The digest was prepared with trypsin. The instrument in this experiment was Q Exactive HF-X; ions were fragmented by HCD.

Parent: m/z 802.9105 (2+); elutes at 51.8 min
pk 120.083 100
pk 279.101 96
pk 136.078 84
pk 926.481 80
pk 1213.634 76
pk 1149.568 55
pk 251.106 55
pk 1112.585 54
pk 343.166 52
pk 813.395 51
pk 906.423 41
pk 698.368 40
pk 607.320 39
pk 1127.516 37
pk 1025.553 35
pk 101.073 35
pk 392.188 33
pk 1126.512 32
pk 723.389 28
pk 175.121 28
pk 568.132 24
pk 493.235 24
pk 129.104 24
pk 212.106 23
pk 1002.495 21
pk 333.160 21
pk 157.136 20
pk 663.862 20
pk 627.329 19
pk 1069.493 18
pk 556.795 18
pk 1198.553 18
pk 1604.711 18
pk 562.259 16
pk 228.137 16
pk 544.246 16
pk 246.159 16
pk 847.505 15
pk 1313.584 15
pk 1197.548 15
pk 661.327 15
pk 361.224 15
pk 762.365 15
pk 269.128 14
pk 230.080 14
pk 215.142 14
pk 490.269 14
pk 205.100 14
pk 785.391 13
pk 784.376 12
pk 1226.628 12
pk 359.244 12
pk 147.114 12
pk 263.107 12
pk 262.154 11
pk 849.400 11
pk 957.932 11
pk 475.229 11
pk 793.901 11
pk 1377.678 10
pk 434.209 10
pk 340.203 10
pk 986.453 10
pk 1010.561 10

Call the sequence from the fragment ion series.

The precursor appears at m/z 802.9105 with charge 2+; its neutral mass is 1603.806 Da.

y ladder, read from the C-terminal end, beginning with water plus a proton (19.018):
y1 175.121: +156.103 = R
y2 262.154: +87.033 = S
y3 361.224: +99.070 = V
y4 490.269: +129.045 = E
y5 627.329: +137.060 = H
y6 698.368: +71.039 = A
y7 813.395: +115.027 = D
y8 926.481: +113.086 = L/I
y9 1025.553: +99.072 = V
y10 1112.585: +87.032 = S
y11 1213.634: +101.049 = T
Gap from the last y ion to MH+: 391.18 = a gap, left open

b ladder as read from the N-terminus, with a proton (1.007) as the base:
b2 279.101: +278.094 = a gap that could be D + Y, or F + M, or M + M(+15.99)
b3 392.188: +113.087 = L/I
b4 493.235: +101.047 = T

So far the sequence reads <gap 278.094>LTSVLDAHEVSR, with masses in place of the unread parts. L stands for leucine or isoleucine, which have the same mass.

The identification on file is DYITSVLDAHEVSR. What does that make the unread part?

DY accounts for the 278.094 gap (calc. 278.090).
Calculated mass 1603.784 Da; observed 1603.806 Da.

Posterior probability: 0.99
What each peak is: 136.078 (Imm-Y) | 175.121 (y1) | 215.142 (internal IT) | 251.106 (a2) | 262.154 (y2) | 279.101 (b2) | 361.224 (y3) | 392.188 (b3) | 475.229 (b4-H2O) | 490.269 (y4) | 493.235 (b4) | 556.795 (y10++) | 562.259 (b5-H2O) | 607.320 (y11++) | 627.329 (y5) | 661.327 (b6-H2O) | 663.862 (y12++) | 698.368 (y6) | 793.901 (prec-H2O++) | 813.395 (y7) | 926.481 (y8) | 1025.553 (y9) | 1112.585 (y10) | 1213.634 (y11)